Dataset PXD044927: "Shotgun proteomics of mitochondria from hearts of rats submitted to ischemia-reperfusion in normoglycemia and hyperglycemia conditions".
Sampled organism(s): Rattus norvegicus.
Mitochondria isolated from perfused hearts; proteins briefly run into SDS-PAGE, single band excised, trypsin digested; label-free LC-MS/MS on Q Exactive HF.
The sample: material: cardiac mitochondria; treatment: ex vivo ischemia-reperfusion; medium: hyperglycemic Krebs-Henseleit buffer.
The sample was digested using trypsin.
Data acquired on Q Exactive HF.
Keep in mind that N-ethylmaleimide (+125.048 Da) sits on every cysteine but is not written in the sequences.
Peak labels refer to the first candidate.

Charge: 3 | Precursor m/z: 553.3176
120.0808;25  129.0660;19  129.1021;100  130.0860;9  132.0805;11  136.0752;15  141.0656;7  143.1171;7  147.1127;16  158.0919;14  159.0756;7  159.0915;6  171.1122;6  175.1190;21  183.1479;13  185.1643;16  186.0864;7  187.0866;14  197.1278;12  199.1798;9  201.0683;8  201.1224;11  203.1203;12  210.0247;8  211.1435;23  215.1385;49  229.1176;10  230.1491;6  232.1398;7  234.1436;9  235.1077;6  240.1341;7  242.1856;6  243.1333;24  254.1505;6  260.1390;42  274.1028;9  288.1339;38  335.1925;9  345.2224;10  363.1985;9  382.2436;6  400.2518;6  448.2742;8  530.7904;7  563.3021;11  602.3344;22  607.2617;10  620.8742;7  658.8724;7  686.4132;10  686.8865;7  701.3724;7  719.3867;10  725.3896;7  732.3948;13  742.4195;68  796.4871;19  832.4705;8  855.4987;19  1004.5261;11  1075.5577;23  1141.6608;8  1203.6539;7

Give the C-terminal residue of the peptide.
Lysine, written K.

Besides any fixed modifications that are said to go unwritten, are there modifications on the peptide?
Modifications to report: none.

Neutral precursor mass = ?
It comes to 1656.931 Da, via (m/z − 1.00728) × 3.

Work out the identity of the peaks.
129.1021  y1-H2O
130.0860  y1-NH3
147.1127  y1
159.0915  y3-H2O 2+
215.1385  a2
234.1436  y2
243.1333  b2
335.1925  y3
448.2742  y4
563.3021  y5
602.3344  y12 2+
658.8724  y13 2+
701.3724  y7-H2O
719.3867  y7
832.4705  y8
1004.5261  y10
1075.5577  y11
1203.6539  y12

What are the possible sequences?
{"IEVIKAGDLGVDLTSK": "99%"}

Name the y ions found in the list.
y1, y2, y3, y4, y5, y7, y8, y10, y11, y12 and y13.

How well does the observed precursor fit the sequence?
The expected m/z is 553.3172, making the error +0.7 ppm.

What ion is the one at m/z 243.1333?
m/z 243.1333 corresponds to b2, i.e. the first 2 residues (IE), charge 1+.